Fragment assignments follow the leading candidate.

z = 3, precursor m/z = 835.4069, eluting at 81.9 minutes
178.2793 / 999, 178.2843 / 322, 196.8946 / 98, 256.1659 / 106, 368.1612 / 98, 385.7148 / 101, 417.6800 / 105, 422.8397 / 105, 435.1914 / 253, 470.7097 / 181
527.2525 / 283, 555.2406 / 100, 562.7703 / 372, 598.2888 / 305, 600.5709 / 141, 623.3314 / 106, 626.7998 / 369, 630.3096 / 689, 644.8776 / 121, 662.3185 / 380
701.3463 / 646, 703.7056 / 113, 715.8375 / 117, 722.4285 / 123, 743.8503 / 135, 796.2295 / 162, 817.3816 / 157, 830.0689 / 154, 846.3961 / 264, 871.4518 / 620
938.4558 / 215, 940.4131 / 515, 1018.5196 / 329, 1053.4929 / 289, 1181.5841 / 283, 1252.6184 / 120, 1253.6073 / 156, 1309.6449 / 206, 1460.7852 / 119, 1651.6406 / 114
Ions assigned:
| m/z | ion |
|---|---|
| 256.1659 | internal-AAI |
| 368.1612 | internal-YFG |
| 435.1914 | b8++ |
| 470.7097 | b9++ |
| 527.2525 | b10++ |
| 562.7703 | b11++ |
| 598.2888 | b12++ |
| 626.7998 | b13++ |
| 630.3096 | y6 |
| 662.3185 | b14++ |
| 701.3463 | y7 |
| 743.8503 | b15++ |
| 817.3816 | b16++ |
| 871.4518 | y9 |
| 940.4131 | b9 |
| 1018.5196 | y10 |
| 1053.4929 | b10 |
| 1181.5841 | y11 |
| 1252.6184 | y12 |
| 1309.6449 | y13 |
Candidate sequences:
  HNVMNAMAAIAAGAYFGIAPEDAAK [90%]
Chemical formula: C110H170N30O33S2
Bonds covered: 11 of 24
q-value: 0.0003
From protein: UDP-N-acetylmuramoyl-tripeptide--D-alanyl-D-alanine ligase (murF, P96613)
Species: Bacillus subtilis

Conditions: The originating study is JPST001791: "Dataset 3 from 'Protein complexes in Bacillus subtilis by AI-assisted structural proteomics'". The analysed material came from Bacillus subtilis subsp. subtilis str. 168. Experimental condition: strain: 168; material: cells, soluble proteome; treatment: in-cell crosslinking with DSSO; extract: crosslinked peptides enriched by cation exchange and size exclusion chromatography. Enzyme: trypsin. Instrument: Orbitrap Fusion Lumos.